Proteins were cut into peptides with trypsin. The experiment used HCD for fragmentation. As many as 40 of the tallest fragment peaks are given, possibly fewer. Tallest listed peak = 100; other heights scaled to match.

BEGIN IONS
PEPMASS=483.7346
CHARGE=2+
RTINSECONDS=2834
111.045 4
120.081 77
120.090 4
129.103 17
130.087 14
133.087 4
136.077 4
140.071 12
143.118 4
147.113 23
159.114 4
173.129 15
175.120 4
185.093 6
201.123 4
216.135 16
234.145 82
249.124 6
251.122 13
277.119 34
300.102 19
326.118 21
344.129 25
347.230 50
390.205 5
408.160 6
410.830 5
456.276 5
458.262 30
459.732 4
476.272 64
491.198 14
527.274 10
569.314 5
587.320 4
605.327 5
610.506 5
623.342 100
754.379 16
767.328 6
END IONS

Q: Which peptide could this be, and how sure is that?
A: (pyro)-QTMFELSK
Probability: 0.99

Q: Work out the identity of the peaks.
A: imm(F) 120.081; y1-H2O 129.103; y1-NH3 130.087; y1 147.113; int. LS-CO 173.129; a2 185.093; int. LS 201.123; y2-H2O 216.135; y2 234.145; int. FE-CO 249.124; int. FE 277.119; b3-H2O 326.118; b3 344.129; y3 347.230; int. FEL 390.205; int. MFE 408.160; y4-H2O 458.262; y4 476.272; b4 491.198; y5-H2O 605.327; y5 623.342; y6 754.379